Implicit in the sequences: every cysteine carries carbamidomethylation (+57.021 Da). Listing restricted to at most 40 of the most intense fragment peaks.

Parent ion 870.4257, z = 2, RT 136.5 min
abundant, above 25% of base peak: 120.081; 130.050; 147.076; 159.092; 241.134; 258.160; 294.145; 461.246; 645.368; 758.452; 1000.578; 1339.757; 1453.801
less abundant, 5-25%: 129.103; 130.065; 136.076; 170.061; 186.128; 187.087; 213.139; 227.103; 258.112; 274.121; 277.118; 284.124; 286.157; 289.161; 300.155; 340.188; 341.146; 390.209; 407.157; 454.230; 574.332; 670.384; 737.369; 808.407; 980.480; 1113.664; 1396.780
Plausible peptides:
1) IQEGVESLAGYADIFQ (tentative, 60%)
Fragment annotation: 147.08 y1, 294.15 y2, 130.05 y1-NH3, 277.12 y2-NH3, 390.21 y3-NH3, 980.48 y9-NH3, 300.16 ADI internal, 407.16 GYAD internal, 120.08 F immonium, 136.08 Y immonium

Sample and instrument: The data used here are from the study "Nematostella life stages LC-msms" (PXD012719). The sample was sourced from Nematostella vectensis. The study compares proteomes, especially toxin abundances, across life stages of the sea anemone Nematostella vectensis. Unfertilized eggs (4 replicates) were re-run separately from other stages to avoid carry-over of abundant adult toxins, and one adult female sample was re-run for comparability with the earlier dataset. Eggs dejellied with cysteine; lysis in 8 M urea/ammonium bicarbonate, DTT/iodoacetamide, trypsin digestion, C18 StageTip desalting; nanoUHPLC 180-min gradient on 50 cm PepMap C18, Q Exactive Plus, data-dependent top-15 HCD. Digestion enzyme: trypsin. For these spectra the fragmentation method was HCD.